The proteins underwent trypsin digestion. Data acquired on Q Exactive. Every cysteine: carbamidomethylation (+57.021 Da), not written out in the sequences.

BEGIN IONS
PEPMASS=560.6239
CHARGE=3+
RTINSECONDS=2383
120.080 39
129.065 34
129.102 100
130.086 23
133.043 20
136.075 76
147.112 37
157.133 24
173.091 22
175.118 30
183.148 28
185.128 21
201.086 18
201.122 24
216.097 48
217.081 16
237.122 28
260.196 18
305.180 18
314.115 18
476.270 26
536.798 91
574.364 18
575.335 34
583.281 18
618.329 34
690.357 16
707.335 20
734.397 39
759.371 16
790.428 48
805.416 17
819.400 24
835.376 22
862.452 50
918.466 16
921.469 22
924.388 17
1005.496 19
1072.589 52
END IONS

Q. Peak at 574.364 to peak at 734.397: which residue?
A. Gap of 160.033 observed, consistent with residue mass 160.031 for cysteine (C) with carbamidomethylation.

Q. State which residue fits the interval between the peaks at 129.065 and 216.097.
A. A gap of 87.032 fits serine (S), residue mass 87.032.

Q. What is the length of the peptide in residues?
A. Length: 15 residues.

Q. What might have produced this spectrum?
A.
- GASQTYPIQCSALRK: very high, 98%

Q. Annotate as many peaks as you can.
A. 129.065 b2, 129.102 y1-H2O, 130.086 y1-NH3, 133.043 immonium C(cam), 136.075 immonium Y, 147.112 y1, 157.133 AL-CO internal, 185.128 AL internal, 216.097 b3, 536.798 y9++, 574.364 y5, 618.329 y10++, 734.397 y6, 862.452 y7, 1072.589 y9

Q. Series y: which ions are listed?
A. y1, y5, y6, y7, y9 and y10.

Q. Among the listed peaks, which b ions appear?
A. b2 and b3.